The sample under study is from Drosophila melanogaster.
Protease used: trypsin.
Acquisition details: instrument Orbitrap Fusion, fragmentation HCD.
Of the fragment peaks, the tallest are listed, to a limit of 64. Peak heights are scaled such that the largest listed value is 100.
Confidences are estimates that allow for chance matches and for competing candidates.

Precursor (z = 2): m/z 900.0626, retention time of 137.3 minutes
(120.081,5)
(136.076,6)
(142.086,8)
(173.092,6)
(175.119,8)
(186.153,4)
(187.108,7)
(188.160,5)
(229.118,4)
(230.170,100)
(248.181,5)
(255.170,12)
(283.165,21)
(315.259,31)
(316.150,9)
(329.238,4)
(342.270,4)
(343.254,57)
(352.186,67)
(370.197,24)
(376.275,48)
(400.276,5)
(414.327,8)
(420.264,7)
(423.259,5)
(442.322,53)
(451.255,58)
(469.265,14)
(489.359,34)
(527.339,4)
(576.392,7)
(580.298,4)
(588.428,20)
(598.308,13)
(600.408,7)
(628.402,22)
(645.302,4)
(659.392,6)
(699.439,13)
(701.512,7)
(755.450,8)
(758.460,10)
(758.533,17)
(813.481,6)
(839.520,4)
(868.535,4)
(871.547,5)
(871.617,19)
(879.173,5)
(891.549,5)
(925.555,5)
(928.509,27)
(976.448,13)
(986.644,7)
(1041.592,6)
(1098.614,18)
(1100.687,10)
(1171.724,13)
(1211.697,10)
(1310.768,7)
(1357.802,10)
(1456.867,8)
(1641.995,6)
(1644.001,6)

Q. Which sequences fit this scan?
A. {"(tmt)-IVWANDLGLVLK(tmt)": "99%"}

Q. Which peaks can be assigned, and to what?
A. y_1 (376.275), y_2 (489.359), y_3 (588.428), y_4 (701.512), y_5 (758.533), y_6 (871.617), y_7 (986.644), y_8 (1100.687), y_9 (1171.724), y_10 (1357.802), y_11 (1456.867), b_1 (343.254), b_2 (442.322), b_3 (628.402), b_4 (699.439), b_5 (813.481), b_6 (928.509), b_7 (1041.592), b_8 (1098.614), b_9 (1211.697), b_10 (1310.768), a_1 (315.259), a_2 (414.327), a_3 (600.408), p-NH3^2 (891.549), internal DL (229.118), cleaved tag (230.170)

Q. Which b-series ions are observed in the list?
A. b1, b2, b3, b4, b5, b6, b7, b8, b9 and b10.

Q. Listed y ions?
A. y1, y2, y3, y4, y5, y6, y7, y8, y9, y10 and y11.

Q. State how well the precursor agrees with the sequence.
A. The calculated m/z equals 900.0634; accordingly, the error equals -0.9 ppm.